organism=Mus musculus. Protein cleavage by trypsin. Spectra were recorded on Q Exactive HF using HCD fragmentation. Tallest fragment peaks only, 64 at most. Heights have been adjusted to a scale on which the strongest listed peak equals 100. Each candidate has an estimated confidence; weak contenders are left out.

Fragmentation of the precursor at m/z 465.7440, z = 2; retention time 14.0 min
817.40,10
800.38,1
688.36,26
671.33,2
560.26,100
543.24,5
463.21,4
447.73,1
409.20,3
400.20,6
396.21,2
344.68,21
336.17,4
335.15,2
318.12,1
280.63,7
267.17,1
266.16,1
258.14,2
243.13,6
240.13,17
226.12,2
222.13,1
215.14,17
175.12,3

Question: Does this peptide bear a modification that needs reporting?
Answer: Yes, it is modified: carbamidomethylation on C6.

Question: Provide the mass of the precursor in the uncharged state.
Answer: It is 929.473 Da, since (m/z − 1.00728) × 2 gives that value.

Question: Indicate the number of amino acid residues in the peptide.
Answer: Residues: 7.

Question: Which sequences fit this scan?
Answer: {"LEKPQC[+57.0215]R": "99%"}

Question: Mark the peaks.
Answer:
- y1, 175.12
- a2, 215.14
- internal PQ, 226.12
- internal EK-18, 240.13
- b2, 243.13
- internal EK, 258.14
- y4^2, 280.63
- y2-17, 318.12
- y2, 335.15
- y5-17^2, 336.17
- y5^2, 344.68
- y6-18^2, 400.20
- y6^2, 409.20
- y3, 463.21
- y4-17, 543.24
- y4, 560.26
- y5-17, 671.33
- y5, 688.36
- y6-17, 800.38
- y6, 817.40

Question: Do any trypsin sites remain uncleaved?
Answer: The peptide contains none.

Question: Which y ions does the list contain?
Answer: y1, y2, y3, y4, y5 and y6.

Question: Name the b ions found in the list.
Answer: b2.

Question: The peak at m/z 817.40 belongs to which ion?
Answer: m/z: 817.40 | Ion: y6 | Description: the last 6 residues (EKPQCR), charge 1+